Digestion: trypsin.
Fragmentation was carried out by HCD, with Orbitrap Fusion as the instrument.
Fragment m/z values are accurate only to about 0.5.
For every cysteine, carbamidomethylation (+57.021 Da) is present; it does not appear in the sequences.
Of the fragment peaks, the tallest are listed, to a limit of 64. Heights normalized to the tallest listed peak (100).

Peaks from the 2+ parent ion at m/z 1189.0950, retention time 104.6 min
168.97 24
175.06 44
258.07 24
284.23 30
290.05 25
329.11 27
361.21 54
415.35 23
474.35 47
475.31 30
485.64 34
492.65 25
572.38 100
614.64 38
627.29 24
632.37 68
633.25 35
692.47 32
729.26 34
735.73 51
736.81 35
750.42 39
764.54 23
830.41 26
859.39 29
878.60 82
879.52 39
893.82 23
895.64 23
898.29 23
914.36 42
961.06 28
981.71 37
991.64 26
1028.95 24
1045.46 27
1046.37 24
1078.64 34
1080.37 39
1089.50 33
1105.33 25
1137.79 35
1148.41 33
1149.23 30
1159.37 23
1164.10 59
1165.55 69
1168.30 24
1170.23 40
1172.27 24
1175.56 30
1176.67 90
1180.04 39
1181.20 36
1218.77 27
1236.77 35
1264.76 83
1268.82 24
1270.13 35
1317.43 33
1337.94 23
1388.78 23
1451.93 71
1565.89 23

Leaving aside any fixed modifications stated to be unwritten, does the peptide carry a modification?
Negative.

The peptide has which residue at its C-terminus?
It is arginine (R).

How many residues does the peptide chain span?
Number of residues: 24.

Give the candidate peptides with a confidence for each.
DVGQGMGPALNTASSLGAYILADR
Reliability: firm, 99%
Other candidates: none

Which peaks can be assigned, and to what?
175.06	y1
290.05	y2
361.21	y3
474.35	y4
750.42	y6
878.60	y8
991.64	y9
1078.64	y10
1165.55	y11
1236.77	y12
1337.94	y13
1451.93	y14
895.64	y18^2
961.06	y19^2
1218.77	y12-18
627.29	b7-18
898.29	a10
1180.04	prec-18^2
879.52	y8 M+1

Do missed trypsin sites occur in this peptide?
No missed cleavages.

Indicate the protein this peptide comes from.
Molybdate or tungstate transport (modB, A0A2N9AQE1), residues 174 to 197.

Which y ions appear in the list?
y1, y2, y3, y4, y6, y8, y9, y10, y11, y12, y13, y14, y18 and y19.